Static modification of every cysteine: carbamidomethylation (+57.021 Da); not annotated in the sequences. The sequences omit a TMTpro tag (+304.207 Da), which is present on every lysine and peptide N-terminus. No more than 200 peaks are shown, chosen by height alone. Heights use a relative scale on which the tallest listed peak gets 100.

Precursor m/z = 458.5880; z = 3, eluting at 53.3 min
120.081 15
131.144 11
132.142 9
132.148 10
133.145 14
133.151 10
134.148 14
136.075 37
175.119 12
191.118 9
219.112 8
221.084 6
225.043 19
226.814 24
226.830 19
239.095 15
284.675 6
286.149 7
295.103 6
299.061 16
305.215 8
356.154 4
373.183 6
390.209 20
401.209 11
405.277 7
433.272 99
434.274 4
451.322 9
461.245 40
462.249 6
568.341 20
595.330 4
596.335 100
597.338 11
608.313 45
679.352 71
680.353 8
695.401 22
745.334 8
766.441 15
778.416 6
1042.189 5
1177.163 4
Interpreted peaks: [(120.081, "immonium F"), (131.144, "reporter ion"), (132.142, "reporter ion"), (132.148, "reporter ion"), (133.145, "reporter ion"), (133.151, "reporter ion"), (134.148, "reporter ion"), (136.075, "immonium Y"), (175.119, "y1"), (191.118, "internal AF-CO"), (219.112, "internal AF"), (286.149, "y2-NH3"), (305.215, "intact tag"), (373.183, "y3-NH3"), (390.209, "y3"), (405.277, "a1"), (433.272, "b1"), (434.274, "b1 isotope"), (461.245, "y4"), (462.249, "y4 isotope"), (568.341, "a2"), (596.335, "b2"), (597.338, "b2 isotope"), (608.313, "y5"), (679.352, "y6"), (680.353, "y6 isotope"), (695.401, "b3"), (766.441, "b4"), (778.416, "y7")]
Possible identities:
* QYVAFASQR [0.99]
Modifications: only the fixed ones
Chemical formula: C56[13C]7H97N15[15N]2O17
Backbone bonds with an ion: 7 of 8
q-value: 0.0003
Residues whose order the peaks leave open: S7-Q8

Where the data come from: The digest was prepared with trypsin. The spectra were recorded on Orbitrap Fusion Lumos.